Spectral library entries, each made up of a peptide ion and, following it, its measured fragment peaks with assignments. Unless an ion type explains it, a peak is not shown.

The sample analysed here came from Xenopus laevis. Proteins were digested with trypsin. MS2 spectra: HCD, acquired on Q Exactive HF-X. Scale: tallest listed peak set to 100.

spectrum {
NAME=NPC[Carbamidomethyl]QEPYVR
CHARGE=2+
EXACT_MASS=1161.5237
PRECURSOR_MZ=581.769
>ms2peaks
101.071 → 15 <Imm-Q>
102.055 → 20 <Imm-E>
112.087 → 6 <Imm-R-NH3>
133.043 → 15 <Imm-C(cam)>
136.076 → 50 <Imm-Y>
175.119 → 49 <y1>
184.108 → 10 <a2>
195.076 → 11 <b2-NH3>
212.103 → 8 <b2>
230.096 → 11 <int PC[Carbamidomethyl]-CO>
258.091 → 10 <int PC[Carbamidomethyl]>
274.187 → 7 <y2>
355.106 → 10 <b3-NH3>
517.276 → 8 <y4-NH3>
524.744 → 36 <y8(2+)>
534.302 → 100 <y4>
645.339 → 7 <y5-H2O>
663.346 → 28 <y5>
773.392 → 8 <y6-H2O>
774.378 → 24 <y6-NH3>
791.403 → 54 <y6>
951.434 → 34 <y7>
}
Probability correct: 99%

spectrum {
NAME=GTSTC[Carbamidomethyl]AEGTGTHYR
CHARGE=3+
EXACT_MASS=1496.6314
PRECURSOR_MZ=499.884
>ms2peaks
102.055 → 12 <Imm-E>
110.072 → 11 <Imm-H>
131.082 → 67 <a2>
133.043 → 45 <Imm-C(cam)>
141.066 → 49 <b2-H2O>
159.076 → 65 <b2>
161.092 → 27 <int TS-CO>
171.077 → 18 <int TS-H2O>
173.092 → 13 <int AE-CO>
175.119 → 25 <y1>
187.071 → 18 <int EG>
189.087 → 16 <int TS>
201.087 → 12 <int AE>
204.080 → 32 <int C[Carbamidomethyl]A-CO>
228.098 → 23 <b3-H2O>
232.075 → 28 <int C[Carbamidomethyl]A>
238.124 → 11 <y3(2+)>
240.098 → 9 <int AEG-H2O>
258.108 → 7 <int AEG>
262.086 → 17 <int TC[Carbamidomethyl]>
317.160 → 10 <y5(2+)>
329.145 → 12 <b4-H2O>
333.122 → 7 <int TC[Carbamidomethyl]A>
338.182 → 26 <y2>
361.117 → 15 <int C[Carbamidomethyl]AE>
367.682 → 10 <y6(2+)>
387.187 → 7 <y7-H2O(2+)>
396.194 → 19 <y7(2+)>
451.710 → 26 <y8-H2O(2+)>
460.714 → 17 <y8(2+)>
475.242 → 24 <y3>
487.228 → 8 <y9-H2O(2+)>
496.233 → 32 <y9(2+)>
567.244 → 9 <y10-H2O(2+)>
567.736 → 10 <y10-NH3(2+)>
576.247 → 30 <y10(2+)>
576.290 → 13 <y4>
626.772 → 9 <y11(2+)>
633.311 → 46 <y5>
670.289 → 7 <y12(2+)>
734.358 → 23 <y6>
773.372 → 11 <y7-H2O>
791.380 → 100 <y7>
902.414 → 14 <y8-H2O>
920.423 → 67 <y8>
991.459 → 42 <y9>
1151.485 → 9 <y10>
}
Probability correct: 99%

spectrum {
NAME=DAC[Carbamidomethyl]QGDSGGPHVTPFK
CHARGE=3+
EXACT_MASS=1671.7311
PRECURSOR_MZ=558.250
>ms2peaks
101.071 → 13 <Imm-Q>
110.071 → 20 <Imm-H>
120.081 → 49 <Imm-F>
129.102 → 63 <y1-H2O>
130.086 → 34 <y1-NH3>
133.043 → 100 <Imm-C(cam)>
147.113 → 54 <y1>
159.076 → 75 <a2>
187.071 → 25 <b2>
294.181 → 12 <y2>
347.102 → 23 <b3>
391.234 → 43 <y3>
492.282 → 26 <y4>
513.769 → 27 <y10(2+)>
599.797 → 44 <y12(2+)>
654.820 → 14 <y13-H2O(2+)>
655.312 → 29 <y13-NH3(2+)>
939.501 → 10 <y9>
1198.580 → 16 <y12>
}
Probability correct: 99%

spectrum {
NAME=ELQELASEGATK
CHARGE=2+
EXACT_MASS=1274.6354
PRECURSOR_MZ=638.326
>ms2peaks
101.071 → 52 <Imm-Q>
102.055 → 10 <a1>
129.066 → 12 <int GA>
129.102 → 15 <y1-H2O>
130.087 → 7 <y1-NH3>
147.113 → 17 <y1>
215.139 → 72 <a2>
225.124 → 30 <b2-H2O>
230.114 → 6 <int GAT>
230.151 → 10 <y2-H2O>
240.098 → 7 <int QE-H2O>
242.150 → 14 <int LQ>
243.134 → 13 <b2>
248.161 → 18 <y2>
258.109 → 39 <int QE>
319.198 → 6 <y3>
353.182 → 59 <b3-H2O>
354.165 → 12 <b3-NH3>
371.194 → 17 <b3>
376.219 → 34 <y4>
482.225 → 29 <b4-H2O>
500.234 → 6 <b4>
505.262 → 15 <y5>
508.257 → 42 <y10-H2O(2+)>
592.294 → 61 <y6>
645.322 → 9 <y7-H2O>
663.331 → 100 <y7>
776.415 → 64 <y8>
887.448 → 9 <y9-H2O>
905.458 → 58 <y9>
1016.495 → 17 <y10-NH3>
1033.516 → 23 <y10>
}
Probability correct: 99%

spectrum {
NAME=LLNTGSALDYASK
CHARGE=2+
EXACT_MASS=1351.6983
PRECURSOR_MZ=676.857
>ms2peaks
129.102 → 56 <y1-H2O>
136.076 → 35 <Imm-Y>
147.113 → 13 <y1>
188.103 → 6 <int NT-CO>
199.180 → 100 <a2>
216.098 → 21 <int NT>
227.175 → 36 <b2>
229.118 → 7 <int LD>
234.145 → 18 <y2>
305.181 → 15 <y3>
329.182 → 7 <int LNT>
341.218 → 10 <b3>
468.246 → 31 <y4>
583.272 → 19 <y5>
696.354 → 13 <y6>
767.393 → 23 <y7>
854.428 → 15 <y8>
911.445 → 57 <y9>
1012.493 → 26 <y10>
1108.524 → 12 <y11-H2O>
1109.524 → 13 <y11-H2O isotope>
1126.535 → 42 <y11>
}
Probability correct: 99%